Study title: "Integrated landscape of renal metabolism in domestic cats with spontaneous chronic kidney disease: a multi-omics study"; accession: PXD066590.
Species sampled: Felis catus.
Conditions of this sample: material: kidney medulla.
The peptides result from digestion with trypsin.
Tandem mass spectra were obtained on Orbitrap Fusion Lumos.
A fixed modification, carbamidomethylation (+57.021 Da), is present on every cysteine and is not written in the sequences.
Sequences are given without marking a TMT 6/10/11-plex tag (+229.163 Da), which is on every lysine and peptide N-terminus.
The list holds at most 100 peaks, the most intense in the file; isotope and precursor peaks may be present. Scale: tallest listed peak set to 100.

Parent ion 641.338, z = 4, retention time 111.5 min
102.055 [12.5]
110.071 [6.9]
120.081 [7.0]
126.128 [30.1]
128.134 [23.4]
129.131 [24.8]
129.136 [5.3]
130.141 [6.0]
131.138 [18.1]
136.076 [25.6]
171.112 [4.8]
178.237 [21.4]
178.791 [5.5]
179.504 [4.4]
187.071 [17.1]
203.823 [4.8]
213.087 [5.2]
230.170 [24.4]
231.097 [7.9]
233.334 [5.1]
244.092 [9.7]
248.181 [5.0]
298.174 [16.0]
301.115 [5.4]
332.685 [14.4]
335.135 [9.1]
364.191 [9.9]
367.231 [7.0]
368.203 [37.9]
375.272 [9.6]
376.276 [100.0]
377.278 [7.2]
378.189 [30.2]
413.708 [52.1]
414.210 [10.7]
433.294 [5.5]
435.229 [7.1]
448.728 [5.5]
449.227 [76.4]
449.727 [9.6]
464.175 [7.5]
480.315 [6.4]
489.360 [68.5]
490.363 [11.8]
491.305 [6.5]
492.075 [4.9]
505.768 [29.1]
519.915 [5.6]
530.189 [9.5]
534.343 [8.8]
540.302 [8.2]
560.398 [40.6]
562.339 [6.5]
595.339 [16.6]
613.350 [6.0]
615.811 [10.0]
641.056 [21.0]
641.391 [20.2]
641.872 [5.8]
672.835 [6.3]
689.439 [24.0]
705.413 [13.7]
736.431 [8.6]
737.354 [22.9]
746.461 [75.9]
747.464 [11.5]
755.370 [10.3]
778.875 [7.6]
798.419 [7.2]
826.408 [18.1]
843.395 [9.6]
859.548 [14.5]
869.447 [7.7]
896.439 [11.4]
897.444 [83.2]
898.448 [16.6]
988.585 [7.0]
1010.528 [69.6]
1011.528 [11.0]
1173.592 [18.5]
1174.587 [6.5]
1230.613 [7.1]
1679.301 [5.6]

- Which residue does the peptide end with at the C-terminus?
  Lysine [K].

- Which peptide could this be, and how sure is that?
  HIDCAAIYGNETEIGEALK
P(correct): 99%
Lower-ranked matches: none

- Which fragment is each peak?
  102.055 E immonium, 110.071 H immonium, 126.128 reporter ion, 128.134 reporter ion, 129.131 reporter ion, 129.136 reporter ion, 130.141 reporter ion, 131.138 reporter ion, 136.076 Y immonium, 171.112 IG internal, 187.071 GE internal, 213.087 ET-H2O internal, 230.170 cleaved tag, 231.097 ET internal, 244.092 NE internal, 298.174 b3(2+), 301.115 GNE internal, 335.135 YGN internal, 367.231 b1, 376.276 y1, 377.278 y1 isotope, 378.189 b4(2+), 413.708 b5(2+), 414.210 b5(2+) isotope, 449.227 b6(2+), 449.727 b6(2+) isotope, 464.175 YGNE internal, 480.315 b2, 489.360 y2, 490.363 y2 isotope, 505.768 b7(2+), 560.398 y3, 595.339 b3, 615.811 b9(2+), 672.835 b10(2+), 689.439 y4, 737.354 b11(2+), 746.461 y5, 747.464 y5 isotope, 755.370 b4, 778.875 b12-H2O(2+), 798.419 a5, 826.408 b5, 843.395 b13-H2O(2+), 859.548 y6, 869.447 a6, 897.444 b6, 898.448 b6 isotope, 988.585 y7, 1010.528 b7, 1011.528 b7 isotope, 1173.592 b8, 1174.587 b8 isotope, 1230.613 b9

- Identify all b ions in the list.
  b1, b2, b3, b4, b5, b6, b7, b8, b9, b10 and b11.

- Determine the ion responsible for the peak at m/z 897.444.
  m/z 897.444 is labelled b6, which refers to the first 6 residues (HIDCAA), charge 1+.

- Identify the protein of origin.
  Aldo-keto reductase family 1 member A1 (AKR1A1, A0ABI8A098), residues 49 to 67.